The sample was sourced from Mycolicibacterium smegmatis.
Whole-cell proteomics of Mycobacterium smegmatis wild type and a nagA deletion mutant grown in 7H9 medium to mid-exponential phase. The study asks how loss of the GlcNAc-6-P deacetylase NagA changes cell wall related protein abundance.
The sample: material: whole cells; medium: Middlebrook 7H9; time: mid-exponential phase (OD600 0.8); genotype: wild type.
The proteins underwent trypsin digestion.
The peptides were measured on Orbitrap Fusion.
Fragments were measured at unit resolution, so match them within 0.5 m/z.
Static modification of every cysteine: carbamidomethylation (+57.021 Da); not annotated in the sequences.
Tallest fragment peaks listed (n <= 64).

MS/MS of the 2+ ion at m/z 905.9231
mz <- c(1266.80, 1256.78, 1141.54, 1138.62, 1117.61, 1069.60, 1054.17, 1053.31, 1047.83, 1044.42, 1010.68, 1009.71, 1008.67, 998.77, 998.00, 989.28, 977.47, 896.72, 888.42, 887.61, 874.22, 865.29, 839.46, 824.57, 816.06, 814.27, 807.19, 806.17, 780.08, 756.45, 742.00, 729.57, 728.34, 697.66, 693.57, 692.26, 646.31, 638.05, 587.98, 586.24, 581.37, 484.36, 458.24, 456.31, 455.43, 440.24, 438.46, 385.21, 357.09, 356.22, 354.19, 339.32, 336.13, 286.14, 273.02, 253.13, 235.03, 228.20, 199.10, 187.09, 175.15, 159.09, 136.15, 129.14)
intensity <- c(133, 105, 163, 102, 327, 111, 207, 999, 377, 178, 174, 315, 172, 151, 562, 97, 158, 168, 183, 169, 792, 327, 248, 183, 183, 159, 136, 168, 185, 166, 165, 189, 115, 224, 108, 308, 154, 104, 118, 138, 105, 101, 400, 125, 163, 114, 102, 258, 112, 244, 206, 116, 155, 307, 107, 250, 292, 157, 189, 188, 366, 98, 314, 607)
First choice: DHTHDLDAM[Oxidation]LAAITDR
Confidence: fairly high
Other possibilities: none close
Chemical formula: C74H119N23O28S; Explained intensity: 14%; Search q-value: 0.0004; Source protein: Aromatic amino acid aminotransferase (pat, A0R5X8); Position in protein: 129-144; Measured neutral mass: 1809.832 Da; Order taken from the database: D1-H2, H4-D7, A8-L10, A11-D15
Explained peaks:
175.15,y(1)+
235.03,b(2)-H2O+
253.13,b(2)+
336.13,b(3)-H2O+
354.19,b(3)+
646.31,y(6)+
729.57,y(13)++
780.08,y(14)++
977.47,y(9)+